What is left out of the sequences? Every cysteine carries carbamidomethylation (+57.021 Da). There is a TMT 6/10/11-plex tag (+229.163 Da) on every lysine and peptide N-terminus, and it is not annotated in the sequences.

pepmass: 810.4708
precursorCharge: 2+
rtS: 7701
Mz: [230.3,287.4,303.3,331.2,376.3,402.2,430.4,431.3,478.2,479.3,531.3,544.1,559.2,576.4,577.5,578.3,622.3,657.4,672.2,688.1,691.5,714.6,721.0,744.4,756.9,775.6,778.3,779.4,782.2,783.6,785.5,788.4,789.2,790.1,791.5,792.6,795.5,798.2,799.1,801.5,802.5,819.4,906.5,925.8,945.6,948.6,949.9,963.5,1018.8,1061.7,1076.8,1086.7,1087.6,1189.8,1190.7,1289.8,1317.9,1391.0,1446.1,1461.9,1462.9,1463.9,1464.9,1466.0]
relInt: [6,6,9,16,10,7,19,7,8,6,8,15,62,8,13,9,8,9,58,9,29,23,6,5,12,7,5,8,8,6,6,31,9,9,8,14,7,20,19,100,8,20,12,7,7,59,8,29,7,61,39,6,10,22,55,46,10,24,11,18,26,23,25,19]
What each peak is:
544.1	y5
657.4	y6 +I
714.6	y7 +G
948.6	y9 +FS
1061.7	y10 +L
1190.7	y11 +E
1289.8	y12 +V
331.2	b1 +T
430.4	b2 +V
559.2	b3 +E
672.2	b4 +L
819.4	b5 +F
906.5	b6 +S
963.5	b7 +G
1076.8	b8 +I
1189.8	b9 +I
1317.9	b10 +Q
1446.1	b12 +GA
783.6	y8-H2O
945.6	b7-H2O
402.2	a2
791.5	a5
303.3	y3 or a1
Candidates, best first:
* TVELFSGIIQGAR | high
Modified residues: only the fixed ones; Error: +1.5 ppm; Cleavages seen: 11 of 12; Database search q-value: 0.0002; From protein: Phosphoglycerate kinase (PGK, A0SNX2); Order not fixed by the main ion series: G11-A12

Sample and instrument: The sample originates from Paratrimastix pyriformis. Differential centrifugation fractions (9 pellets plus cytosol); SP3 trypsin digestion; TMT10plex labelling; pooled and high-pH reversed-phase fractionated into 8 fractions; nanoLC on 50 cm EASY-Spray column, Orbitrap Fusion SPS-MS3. Experimental condition: material: cells; tmt channels: differential centrifugation subcellular fractions (LOPIT). Protease used: trypsin. These are CID spectra acquired on Orbitrap Fusion. The fragment scans are low resolution (about ±0.5 m/z).